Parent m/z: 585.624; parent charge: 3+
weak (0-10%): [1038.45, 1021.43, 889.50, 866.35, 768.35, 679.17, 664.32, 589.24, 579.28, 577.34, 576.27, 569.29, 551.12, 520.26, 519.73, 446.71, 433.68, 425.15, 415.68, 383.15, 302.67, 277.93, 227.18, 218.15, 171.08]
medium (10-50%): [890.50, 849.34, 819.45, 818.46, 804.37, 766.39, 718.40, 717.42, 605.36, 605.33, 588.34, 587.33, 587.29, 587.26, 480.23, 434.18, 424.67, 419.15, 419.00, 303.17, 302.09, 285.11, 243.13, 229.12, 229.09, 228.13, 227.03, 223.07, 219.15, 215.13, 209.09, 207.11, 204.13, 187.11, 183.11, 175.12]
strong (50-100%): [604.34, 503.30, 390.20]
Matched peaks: [(175.12, "y1 +R"), (303.17, "y3 +GA"), (390.20, "y4 +S"), (503.30, "y5 +I"), (604.34, "y6 +T"), (302.67, "y6++"), (717.42, "y7 +L"), (818.46, "y8 +T"), (889.50, "y9 +A"), (866.35, "b9"), (1038.45, "b11 +AT"), (849.34, "b9-NH3"), (1021.43, "b11-NH3"), (207.11, "a2")]
Best match: FSGTNSGNTATLTISGAR 90%
PTMs: none
Elemental formula: C72H119N23O28
Calculated monoisotopic mass: 1753.8595 Da
Matched intensity: 37%
Bond coverage: 8 of 17
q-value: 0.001

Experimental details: Enzyme used for proteolysis: trypsin.